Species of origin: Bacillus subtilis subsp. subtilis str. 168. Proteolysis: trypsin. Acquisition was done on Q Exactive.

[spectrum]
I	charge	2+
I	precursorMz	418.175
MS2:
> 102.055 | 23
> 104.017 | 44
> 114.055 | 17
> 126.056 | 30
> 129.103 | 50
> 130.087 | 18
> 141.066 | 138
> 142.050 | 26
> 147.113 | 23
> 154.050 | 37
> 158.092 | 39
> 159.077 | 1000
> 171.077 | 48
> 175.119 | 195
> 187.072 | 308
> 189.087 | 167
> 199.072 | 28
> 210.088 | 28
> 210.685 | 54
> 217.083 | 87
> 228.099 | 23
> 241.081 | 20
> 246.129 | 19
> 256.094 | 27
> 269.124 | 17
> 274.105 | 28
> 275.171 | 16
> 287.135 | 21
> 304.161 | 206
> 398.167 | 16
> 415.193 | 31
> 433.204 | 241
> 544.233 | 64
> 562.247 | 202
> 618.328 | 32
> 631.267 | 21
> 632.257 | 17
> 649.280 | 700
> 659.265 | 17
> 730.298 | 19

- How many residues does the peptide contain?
  Residues: 7.

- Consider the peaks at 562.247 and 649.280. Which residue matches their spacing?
  It works out to 87.033, which fits serine (S) (residue mass 87.032).

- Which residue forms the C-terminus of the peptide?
  The residue is arginine (R).

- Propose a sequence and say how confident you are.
  DASEEER (very strong)

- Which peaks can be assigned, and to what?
  y1 175.119
y2 304.161
y3 433.204
y4 562.247
y5 649.280
b2 187.072
b3 274.105
y1-NH3 158.092
y2-NH3 287.135
y3-H2O 415.193
y4-H2O 544.233
y5-H2O 631.267
y5-NH3 632.257
b3-H2O 256.094
a2 159.077
internal-SE-CO 189.087
internal-SE-H2O 199.072
internal-SE 217.083
Imm-E 102.055

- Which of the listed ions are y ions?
  y1, y2, y3, y4 and y5.